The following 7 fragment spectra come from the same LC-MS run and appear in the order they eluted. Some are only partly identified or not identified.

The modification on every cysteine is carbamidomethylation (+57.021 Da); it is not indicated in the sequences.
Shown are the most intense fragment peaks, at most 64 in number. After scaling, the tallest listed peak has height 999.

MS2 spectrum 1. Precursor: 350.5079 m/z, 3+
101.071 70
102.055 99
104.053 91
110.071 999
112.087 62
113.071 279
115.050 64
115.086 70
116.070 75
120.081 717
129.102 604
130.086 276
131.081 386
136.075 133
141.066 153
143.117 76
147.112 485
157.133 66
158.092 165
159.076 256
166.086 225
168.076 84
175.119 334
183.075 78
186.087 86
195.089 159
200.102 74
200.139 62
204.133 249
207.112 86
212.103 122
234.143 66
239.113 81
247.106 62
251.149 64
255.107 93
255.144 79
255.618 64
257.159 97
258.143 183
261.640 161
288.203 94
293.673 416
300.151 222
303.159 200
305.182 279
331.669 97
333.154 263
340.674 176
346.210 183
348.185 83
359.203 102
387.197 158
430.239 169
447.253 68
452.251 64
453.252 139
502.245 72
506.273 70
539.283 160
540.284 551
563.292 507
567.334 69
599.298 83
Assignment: not identified
Measured neutral mass: 1048.502 Da

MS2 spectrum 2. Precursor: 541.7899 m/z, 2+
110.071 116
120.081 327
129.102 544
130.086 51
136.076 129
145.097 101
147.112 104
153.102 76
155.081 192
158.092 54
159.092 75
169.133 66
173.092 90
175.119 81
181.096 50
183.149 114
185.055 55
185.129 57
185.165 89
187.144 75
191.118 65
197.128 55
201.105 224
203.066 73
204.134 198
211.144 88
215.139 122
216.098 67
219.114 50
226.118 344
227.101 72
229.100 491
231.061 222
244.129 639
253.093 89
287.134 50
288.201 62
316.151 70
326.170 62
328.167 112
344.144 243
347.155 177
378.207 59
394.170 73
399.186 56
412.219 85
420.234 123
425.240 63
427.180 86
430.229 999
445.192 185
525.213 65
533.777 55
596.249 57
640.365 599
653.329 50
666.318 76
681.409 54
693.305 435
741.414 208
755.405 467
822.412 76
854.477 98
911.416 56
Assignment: unidentified
Measured neutral mass: 1081.565 Da

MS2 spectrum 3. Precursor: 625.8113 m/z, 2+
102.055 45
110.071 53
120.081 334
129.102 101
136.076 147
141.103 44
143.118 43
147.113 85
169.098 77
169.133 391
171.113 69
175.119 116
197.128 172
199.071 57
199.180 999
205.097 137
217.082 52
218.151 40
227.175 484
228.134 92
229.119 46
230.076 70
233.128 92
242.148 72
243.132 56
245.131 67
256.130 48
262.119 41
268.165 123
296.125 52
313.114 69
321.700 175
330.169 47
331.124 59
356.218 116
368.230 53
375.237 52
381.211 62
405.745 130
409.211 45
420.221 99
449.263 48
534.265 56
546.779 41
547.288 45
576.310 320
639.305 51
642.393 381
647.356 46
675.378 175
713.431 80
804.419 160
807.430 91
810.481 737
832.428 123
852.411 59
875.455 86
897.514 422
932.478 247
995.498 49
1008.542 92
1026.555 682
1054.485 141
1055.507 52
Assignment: PVAMNVTEFDK
Est. probability: 65%
Measured neutral mass: 1249.608 Da
Labelled peaks:
ion	m/z
a2	169.133
immonium F	120.081
b2	197.128
y9	1054.485
b3	268.165
y1-H2O	129.102
y1	147.113
y7	852.411
y5	639.305
y3	409.211
immonium E	102.055

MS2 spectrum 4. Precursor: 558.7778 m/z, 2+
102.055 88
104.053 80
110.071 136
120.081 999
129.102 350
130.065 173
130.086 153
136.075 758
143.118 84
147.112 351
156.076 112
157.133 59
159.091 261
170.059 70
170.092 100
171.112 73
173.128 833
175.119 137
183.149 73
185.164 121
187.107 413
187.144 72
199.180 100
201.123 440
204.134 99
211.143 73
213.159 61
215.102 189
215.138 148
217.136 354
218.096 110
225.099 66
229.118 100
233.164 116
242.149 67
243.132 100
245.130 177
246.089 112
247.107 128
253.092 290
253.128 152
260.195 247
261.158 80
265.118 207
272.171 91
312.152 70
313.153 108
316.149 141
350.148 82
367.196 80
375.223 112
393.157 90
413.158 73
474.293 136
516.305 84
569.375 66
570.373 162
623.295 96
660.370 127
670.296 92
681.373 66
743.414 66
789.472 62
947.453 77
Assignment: EYYWVDIK picked at isotope +1
Est. probability: 90%
Intensity explained: 26% | Measured neutral mass: 1115.541 Da (M+1 peak)
Labelled peaks:
ion	m/z
immonium Y	136.075
y1	147.112
y1-H2O	129.102
immonium W	159.091
y2	260.195
a2	265.118
y1-NH3	130.086
y4	474.293
y5	660.370
y3	375.223
a1	102.055

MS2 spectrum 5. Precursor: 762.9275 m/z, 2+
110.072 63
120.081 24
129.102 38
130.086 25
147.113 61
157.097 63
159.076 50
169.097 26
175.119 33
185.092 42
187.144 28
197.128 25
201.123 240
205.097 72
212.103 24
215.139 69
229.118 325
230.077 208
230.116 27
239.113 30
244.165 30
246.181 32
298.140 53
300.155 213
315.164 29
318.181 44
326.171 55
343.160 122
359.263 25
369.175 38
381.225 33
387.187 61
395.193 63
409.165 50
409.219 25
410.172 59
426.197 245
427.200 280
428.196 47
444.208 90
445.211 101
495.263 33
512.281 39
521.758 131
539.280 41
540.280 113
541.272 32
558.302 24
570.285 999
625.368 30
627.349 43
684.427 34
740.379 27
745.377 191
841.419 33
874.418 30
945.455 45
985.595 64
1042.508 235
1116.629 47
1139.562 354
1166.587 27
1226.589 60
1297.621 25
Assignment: GLTHMTVTPLDLVK
Est. probability: 90%
Intensity explained: 10% | From protein: Mitochondrial phosphate carrier protein 3, mitochondrial (MPT3, Q9FMU6) | Measured neutral mass: 1523.840 Da
Labelled peaks:
ion	m/z
y9	985.595
immonium H	110.072
y1	147.113
y10	1116.629
y11++	627.349
y1-H2O	129.102
y6	684.427
a4	381.225
b8	841.419
y2	246.181
a3	244.165
b11	1166.587
b7	740.379
y1-NH3	130.086
y3	359.263
b4	409.219

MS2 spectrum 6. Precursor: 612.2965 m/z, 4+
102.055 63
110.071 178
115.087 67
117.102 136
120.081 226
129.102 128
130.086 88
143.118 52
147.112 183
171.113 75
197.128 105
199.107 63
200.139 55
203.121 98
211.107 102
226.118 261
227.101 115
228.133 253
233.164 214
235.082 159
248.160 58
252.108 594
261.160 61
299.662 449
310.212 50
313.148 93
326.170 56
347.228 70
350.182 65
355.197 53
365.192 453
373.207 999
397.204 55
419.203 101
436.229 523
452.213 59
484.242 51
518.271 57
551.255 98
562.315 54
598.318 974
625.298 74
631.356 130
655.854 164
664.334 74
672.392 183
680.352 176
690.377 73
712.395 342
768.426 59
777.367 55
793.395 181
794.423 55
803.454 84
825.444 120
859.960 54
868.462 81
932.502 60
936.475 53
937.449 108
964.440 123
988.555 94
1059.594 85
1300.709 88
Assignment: VQVMDPAHEDKFDFDPLDVTK
Est. probability: 90%
Intensity explained: 17% | Measured neutral mass: 2445.157 Da
Labelled peaks:
ion	m/z
b2	228.133
immonium F	120.081
y6	672.392
y1	147.112
immonium H	110.071
y1-H2O	129.102
y16++	937.449
b2-NH3	211.107
y1-NH3	130.086
y16+++	625.298
y3	347.228
immonium E	102.055
y2	248.160
a2	200.139

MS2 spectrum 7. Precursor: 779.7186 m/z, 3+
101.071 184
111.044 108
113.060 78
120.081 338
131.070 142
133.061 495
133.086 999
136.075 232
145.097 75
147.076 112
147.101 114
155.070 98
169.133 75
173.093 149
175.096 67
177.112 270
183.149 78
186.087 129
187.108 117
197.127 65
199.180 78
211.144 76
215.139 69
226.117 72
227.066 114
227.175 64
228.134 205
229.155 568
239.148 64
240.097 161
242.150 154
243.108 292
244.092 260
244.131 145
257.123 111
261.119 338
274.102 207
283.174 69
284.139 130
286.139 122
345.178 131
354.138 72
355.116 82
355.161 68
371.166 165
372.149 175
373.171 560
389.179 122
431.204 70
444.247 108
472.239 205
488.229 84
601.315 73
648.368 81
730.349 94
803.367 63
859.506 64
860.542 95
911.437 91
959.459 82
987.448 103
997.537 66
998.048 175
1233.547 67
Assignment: VSGEVPWFGIEQEYTLLQQN
Est. probability: 90%
Intensity explained: 46% | Measured neutral mass: 2336.134 Da
Labelled peaks:
ion	m/z
b4	373.171
y1	133.061
immonium F	120.081
y2	261.119
y2-H2O	243.108
y2-NH3	244.092
immonium Y	136.075
internal SGE	274.102
b5	472.239
immonium Q	101.071
y3-NH3	372.149
y3-H2O	371.166
b3	244.131
a4	345.178
internal GEV	286.139
y3	389.179
b2	187.108
a5	444.247
internal PWFG	488.229
b9	959.459
internal PWFGI	601.315
b3-H2O	226.117
internal PWF	431.204
b4-H2O	355.161

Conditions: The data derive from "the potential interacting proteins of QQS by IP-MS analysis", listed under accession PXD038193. Species sampled: Arabidopsis thaliana. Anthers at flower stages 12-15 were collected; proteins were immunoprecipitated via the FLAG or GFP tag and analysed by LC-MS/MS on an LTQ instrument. The sample: material: anthers; time: flower stage 12-15; genotype: QQS overexpression (35S:QQS-Flag); extract: anti-FLAG immunoprecipitation. Digestion of the proteins employed trypsin. Mass spectrometer LTQ, fragmentation HCD.